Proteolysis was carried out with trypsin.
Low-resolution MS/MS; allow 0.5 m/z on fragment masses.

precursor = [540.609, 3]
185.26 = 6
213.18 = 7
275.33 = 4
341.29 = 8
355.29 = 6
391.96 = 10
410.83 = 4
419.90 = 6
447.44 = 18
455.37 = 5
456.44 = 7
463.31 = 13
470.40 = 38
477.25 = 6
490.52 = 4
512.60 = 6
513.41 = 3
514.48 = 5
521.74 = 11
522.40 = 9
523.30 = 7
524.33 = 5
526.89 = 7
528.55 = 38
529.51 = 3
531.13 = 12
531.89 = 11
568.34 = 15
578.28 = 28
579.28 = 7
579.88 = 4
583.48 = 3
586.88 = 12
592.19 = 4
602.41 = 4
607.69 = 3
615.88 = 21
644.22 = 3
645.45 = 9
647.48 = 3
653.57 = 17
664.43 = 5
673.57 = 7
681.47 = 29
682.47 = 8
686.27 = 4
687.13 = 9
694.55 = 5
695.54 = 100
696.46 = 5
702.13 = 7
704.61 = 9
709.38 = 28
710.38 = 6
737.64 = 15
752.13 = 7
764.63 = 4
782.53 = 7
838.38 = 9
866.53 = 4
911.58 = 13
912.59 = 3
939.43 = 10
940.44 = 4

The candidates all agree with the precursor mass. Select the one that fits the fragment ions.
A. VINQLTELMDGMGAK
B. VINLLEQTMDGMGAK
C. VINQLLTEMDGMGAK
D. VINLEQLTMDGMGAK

Selected: C, VINQLLTEMDGMGAK. Matches among the b and y ions: 13 for A, 10 for B, 19 for C and 9 for D.

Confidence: very strong
What each peak is: y3 275.33; y5 463.31; y6 578.28; y7 709.38; y7++ 355.29; y8 838.38; y8++ 419.90; y9 939.43; y9++ 470.40; y10++ 526.89; y11++ 583.48; y12++ 647.48; y13++ 704.61; b2 213.18; b4 455.37; b5 568.34; b6 681.47; b7 782.53; b7++ 391.96; b8 911.58; b8++ 456.44; b9++ 521.74; b14++ 737.64; y13-H2O++ 695.54; b8-H2O++ 447.44; a2 185.26; b6 isotope 682.47; y7 isotope 710.38; b8 isotope 912.59; y9 isotope 940.44